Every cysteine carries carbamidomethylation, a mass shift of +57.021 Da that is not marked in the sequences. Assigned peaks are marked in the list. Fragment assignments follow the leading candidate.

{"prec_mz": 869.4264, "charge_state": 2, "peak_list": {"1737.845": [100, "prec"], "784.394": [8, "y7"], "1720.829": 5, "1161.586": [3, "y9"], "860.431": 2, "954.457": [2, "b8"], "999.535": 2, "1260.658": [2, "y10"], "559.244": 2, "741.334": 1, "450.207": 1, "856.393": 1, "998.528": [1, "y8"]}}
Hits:
  GSFGEVYK(hib)GIDNHTK [low, 40%]
Measured neutral mass: 1736.838 Da

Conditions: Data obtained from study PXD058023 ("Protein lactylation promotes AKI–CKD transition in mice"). Origin (species): Mus musculus. Experimental condition: material: kidney. The protein sample was treated with trypsin for digestion. Instrument | timsTOF Pro. The software merged each recognised isotope cluster into one peak at charge 1.